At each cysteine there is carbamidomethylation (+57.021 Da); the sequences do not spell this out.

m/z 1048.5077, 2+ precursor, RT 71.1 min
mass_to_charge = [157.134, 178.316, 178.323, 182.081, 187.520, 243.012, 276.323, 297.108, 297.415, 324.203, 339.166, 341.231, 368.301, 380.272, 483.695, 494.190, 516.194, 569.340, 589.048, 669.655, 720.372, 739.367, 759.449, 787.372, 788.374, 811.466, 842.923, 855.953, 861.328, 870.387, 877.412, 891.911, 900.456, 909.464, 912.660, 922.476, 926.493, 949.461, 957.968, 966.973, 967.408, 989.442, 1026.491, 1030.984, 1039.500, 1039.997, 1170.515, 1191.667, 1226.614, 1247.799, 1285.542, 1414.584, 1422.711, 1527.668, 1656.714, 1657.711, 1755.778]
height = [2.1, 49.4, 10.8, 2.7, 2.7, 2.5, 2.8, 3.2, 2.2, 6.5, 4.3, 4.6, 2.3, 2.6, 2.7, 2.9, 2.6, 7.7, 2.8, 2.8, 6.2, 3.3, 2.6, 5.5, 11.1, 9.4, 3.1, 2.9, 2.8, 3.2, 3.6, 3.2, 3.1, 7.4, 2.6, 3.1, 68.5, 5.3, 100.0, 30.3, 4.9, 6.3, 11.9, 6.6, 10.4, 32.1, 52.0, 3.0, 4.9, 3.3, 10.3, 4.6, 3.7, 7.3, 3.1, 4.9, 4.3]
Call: ALRVELEDWNGRTSTADY
Estimated confidence: 99%
PTMs: none
Formula: C90H138N26O32
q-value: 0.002
Protein match: Fibrinogen gamma chain (FGG, P02679)
Protein positions: 271-288
Species: Homo sapiens
Neutral mass: 2095.001 Da
Explained peaks: 182.08 y1, 297.11 y2, 870.39 y8, 1170.52 y10, 1285.54 y11, 1414.58 y12, 1527.67 y13, 1656.71 y14, 1755.78 y15, 341.23 b3, 569.34 b5, 811.47 b7, 926.49 b8, 1226.61 b10, 720.37 b12(2+), 900.46 b16(2+), 957.97 b17(2+), 967.41 y9-NH3, 324.20 b3-NH3, 909.46 b8-NH3, 1422.71 b12-NH3, 949.46 b17-NH3(2+), 157.13 a2, 1039.50 precursor-H2O(2+), 1040.00 precursor-NH3(2+), 1657.71 y14 M+1

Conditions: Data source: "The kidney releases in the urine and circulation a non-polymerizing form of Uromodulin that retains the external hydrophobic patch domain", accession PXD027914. The sample comes from Homo sapiens. Sample details: method: Orbitrap Fusion Lumos, chymotrypsin digest, EThcD. Digestion was done with chymotrypsin. The experiment used HCD for fragmentation.